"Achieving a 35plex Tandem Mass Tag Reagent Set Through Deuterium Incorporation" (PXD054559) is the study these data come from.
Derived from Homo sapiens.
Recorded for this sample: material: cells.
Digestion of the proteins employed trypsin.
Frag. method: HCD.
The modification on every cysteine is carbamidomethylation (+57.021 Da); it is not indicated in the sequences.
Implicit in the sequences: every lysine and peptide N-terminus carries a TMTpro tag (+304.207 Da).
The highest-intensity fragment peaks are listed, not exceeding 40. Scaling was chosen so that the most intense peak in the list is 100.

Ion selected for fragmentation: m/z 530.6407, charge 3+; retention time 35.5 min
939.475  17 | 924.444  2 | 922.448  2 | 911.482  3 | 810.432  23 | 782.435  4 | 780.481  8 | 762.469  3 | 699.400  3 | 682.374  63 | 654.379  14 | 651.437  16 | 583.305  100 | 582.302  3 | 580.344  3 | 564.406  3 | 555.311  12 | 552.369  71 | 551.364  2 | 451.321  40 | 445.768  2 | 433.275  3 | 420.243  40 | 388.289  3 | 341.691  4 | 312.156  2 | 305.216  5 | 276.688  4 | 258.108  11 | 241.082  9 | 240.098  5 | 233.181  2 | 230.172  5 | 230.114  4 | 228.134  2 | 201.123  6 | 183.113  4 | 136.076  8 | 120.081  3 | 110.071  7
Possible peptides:
#1 DYVQEVTK [99%]
Modifications: only the fixed ones
Precursor error: +2.8 ppm
Share of listed intensity explained: 90%
Bonds covered: 7 of 7
Protein: Phosducin-like protein 3 (PDCL3, Q9H2J4)
Species: Homo sapiens
Fragment ions: 451.321 y1, 552.369 y2, 276.688 y2++, 651.437 y3, 780.481 y4, 420.243 b1, 583.305 b2, 682.374 b3, 810.432 b4, 939.475 b5, 762.469 y4-H2O, 445.768 y5-H2O++, 922.448 b5-NH3, 555.311 a2, 654.379 a3, 782.435 a4, 911.482 a5, 183.113 VT-H2O internal, 201.123 VT internal, 228.134 VQ internal, 230.114 QE-CO internal, 240.098 QE-H2O internal, 258.108 QE internal, 136.076 imm. Y, 305.216 cleaved tag